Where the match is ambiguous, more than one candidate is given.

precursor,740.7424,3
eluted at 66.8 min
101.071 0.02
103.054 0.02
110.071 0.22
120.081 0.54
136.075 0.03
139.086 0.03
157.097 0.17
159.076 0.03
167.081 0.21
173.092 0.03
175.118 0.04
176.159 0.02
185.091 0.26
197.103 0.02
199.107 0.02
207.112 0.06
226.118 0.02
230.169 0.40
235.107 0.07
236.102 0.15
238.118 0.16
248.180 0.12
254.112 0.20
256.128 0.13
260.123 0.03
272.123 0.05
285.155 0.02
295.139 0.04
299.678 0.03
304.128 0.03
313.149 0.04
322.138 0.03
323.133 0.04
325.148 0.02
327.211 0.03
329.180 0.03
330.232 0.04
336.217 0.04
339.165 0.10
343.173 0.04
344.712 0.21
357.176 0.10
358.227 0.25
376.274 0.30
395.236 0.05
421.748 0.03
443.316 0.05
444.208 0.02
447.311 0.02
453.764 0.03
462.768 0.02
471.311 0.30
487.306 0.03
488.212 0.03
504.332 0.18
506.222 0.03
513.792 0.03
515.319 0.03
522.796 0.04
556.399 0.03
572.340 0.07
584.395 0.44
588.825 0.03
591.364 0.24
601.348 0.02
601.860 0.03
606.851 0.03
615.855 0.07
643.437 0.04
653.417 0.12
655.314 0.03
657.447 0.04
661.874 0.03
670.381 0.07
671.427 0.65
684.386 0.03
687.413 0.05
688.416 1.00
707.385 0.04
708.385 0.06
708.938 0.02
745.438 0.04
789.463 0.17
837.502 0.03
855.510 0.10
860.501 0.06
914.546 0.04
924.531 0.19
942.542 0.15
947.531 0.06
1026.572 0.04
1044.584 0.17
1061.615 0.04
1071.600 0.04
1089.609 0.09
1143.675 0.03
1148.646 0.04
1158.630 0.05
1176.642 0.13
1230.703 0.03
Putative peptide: (+229.16)-QLLSPSSFSPSATPSQK(+229.16), probability 99%
Modified residues: a TMT 6/10/11-plex tag on the N-terminus and a TMT 6/10/11-plex tag on K17
Molecular formula: C93[13C]8H164N22[15N]2O31
Calculated monoisotopic mass: 2219.2203 Da
Mass error: -6.7 ppm
Taxon: Mus musculus
Marked peaks:
101.071 immonium Q
120.081 immonium F
157.097 SP-CO internal
159.076 SA internal
167.081 SP-H2O internal
173.092 AT internal
185.091 SP internal
199.107 TP internal
207.112 SF-CO internal
230.169 intact tag
235.107 SF internal
238.118 PSA-H2O internal
254.112 SPS-H2O internal
256.128 PSA internal
260.123 SAT internal
272.123 SPS internal
295.139 PSQ-H2O internal
304.128 SSF-H2O internal
313.149 PSQ internal
322.138 SSF internal
330.232 a1
344.712 y4++
357.176 PSAT internal
358.227 b1
376.274 y1
395.236 y5++
421.748 y6-H2O++
443.316 a2
471.311 b2
487.306 y2-NH3
504.332 y2
506.222 PSSFS internal
513.792 y8-H2O++
522.796 y8++
556.399 a3
584.395 b3
591.364 y3
653.417 b4-H2O
671.427 b4
688.416 y4
789.463 y5
837.502 b6-H2O
855.510 b6
860.501 y6
914.546 a7
924.531 b7-H2O
942.542 b7
947.531 y7
1026.572 y8-H2O
1044.584 y8
1061.615 a8
1071.600 b8-H2O
1089.609 b8
1148.646 a9
1158.630 b9-H2O
1176.642 b9

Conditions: The sample was sourced from Mus musculus. Recorded for this sample: material: CD4+ T cell blasts; extract: streptavidin affinity purification; mixed: p110δ-AviTag vs control pull-down, unstimulated vs TCR-stimulated. Digestion of the proteins employed trypsin. Precursors were fragmented using HCD; instrument: Q Exactive Plus.